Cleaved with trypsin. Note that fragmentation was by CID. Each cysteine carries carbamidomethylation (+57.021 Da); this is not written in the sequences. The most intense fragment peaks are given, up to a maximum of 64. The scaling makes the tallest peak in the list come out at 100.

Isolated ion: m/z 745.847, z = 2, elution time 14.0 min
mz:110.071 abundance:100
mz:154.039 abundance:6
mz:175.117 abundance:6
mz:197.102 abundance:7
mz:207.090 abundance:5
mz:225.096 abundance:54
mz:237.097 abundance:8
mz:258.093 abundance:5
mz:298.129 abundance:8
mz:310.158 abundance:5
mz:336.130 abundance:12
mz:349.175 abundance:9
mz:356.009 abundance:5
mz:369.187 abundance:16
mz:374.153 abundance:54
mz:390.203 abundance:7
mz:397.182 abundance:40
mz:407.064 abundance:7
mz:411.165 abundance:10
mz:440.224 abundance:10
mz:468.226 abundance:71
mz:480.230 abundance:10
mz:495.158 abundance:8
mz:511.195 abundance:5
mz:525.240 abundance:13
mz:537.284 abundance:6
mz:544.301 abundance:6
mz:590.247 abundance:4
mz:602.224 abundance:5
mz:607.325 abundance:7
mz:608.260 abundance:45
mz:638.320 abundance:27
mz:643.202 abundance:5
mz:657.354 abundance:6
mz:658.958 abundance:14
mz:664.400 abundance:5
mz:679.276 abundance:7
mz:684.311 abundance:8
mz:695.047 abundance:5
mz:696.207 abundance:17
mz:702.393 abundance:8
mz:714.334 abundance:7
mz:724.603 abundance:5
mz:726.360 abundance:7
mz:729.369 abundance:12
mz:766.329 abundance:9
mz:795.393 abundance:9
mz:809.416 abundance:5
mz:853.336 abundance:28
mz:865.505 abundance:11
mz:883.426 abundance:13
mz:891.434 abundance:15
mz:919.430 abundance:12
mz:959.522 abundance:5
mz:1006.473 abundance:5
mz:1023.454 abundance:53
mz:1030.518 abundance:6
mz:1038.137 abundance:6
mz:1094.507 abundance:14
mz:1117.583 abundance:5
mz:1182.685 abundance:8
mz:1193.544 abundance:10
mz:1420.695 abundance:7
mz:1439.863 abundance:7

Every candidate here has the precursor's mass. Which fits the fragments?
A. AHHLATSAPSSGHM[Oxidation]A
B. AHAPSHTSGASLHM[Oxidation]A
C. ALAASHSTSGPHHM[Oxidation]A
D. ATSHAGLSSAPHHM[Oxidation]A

ATSHAGLSSAPHHM[Oxidation]A, listed as D. Totals of matched b and y ions: 1 for A, 1 for B, 4 for C and 10 for D.

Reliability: 0.98
Fragment annotation: {"immonium H": 110.071, "int SH-28": 197.102, "int SH": 225.096, "a4": 369.187, "y3": 374.153, "b4": 397.182, "a5": 440.224, "b5": 468.226, "b6": 525.240, "y5": 608.260, "b7": 638.320, "y7": 766.329, "b10": 883.426, "y10": 1023.454, "y11": 1094.507}